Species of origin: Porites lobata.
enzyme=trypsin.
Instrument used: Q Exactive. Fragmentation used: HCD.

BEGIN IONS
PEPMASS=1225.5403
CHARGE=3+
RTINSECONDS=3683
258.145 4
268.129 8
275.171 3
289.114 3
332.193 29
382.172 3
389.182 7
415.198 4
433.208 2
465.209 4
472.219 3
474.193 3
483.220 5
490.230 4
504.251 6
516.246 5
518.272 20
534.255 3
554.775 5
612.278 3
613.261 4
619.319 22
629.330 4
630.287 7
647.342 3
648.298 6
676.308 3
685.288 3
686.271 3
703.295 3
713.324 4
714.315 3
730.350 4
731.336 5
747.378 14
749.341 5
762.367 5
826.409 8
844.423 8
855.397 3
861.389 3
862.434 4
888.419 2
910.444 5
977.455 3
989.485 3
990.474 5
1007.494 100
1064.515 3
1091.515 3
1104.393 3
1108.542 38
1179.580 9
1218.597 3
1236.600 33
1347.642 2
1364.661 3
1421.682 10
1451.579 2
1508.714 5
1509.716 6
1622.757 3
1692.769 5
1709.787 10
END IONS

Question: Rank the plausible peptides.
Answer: TNPSTFTIDNSDEEDEGISNSGQGATPYQTWGQK
Match confidence: almost certain, 99%

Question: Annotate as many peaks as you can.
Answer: 275.171: y2, 332.193: y3, 518.272: y4, 619.319: y5, 747.378: y6, 910.444: y7, 1007.494: y8, 504.251: y8++, 1108.542: y9, 554.775: y9++, 1179.580: y10, 1236.600: y11, 1364.661: y12, 1421.682: y13, 1508.714: y14, 1622.757: y15, 1709.787: y16, 855.397: y16++, 648.298: b6, 749.341: b7, 862.434: b8, 977.455: b9, 258.145: y2-NH3, 730.350: y6-NH3, 989.485: y8-H2O, 990.474: y8-NH3, 1218.597: y11-H2O, 1347.642: y12-NH3, 1692.769: y16-NH3, 382.172: b4-H2O, 483.220: b5-H2O, 630.287: b6-H2O, 731.336: b7-H2O, 844.423: b8-H2O, 289.114: int. SNS, 389.182: int. PYQ, 433.208: int. PSTF, 490.230: int. TPYQ, 534.255: int. PSTFT, 647.342: int. PSTFTI, 676.308: int. PYQTW, 1509.716: y14 isotope